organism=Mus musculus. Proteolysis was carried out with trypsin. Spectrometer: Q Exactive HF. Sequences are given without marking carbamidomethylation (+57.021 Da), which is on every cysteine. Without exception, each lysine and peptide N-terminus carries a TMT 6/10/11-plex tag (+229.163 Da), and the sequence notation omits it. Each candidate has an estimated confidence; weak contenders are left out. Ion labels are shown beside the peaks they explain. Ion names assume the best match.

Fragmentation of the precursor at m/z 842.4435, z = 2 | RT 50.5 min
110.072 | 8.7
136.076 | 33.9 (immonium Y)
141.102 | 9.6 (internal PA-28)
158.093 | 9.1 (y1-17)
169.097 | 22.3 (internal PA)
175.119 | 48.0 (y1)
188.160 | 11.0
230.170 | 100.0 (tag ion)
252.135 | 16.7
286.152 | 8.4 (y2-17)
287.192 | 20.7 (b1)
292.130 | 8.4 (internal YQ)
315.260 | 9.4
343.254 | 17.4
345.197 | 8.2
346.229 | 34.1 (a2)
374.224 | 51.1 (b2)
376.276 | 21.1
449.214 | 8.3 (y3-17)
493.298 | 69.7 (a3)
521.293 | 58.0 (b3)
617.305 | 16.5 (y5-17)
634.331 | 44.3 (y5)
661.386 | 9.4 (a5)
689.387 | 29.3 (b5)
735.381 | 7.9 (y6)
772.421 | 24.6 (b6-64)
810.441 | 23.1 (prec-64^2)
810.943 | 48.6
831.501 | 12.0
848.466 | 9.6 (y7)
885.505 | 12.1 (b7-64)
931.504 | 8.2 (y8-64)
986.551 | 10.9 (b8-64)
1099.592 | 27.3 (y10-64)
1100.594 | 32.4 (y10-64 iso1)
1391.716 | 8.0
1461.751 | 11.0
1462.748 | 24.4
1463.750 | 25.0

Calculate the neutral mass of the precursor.
Evaluating 2 × (m/z − 1.00728) gives 1682.872 Da.

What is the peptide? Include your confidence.
GSFPAM[Oxidation]ITPAYQR
Match confidence: secure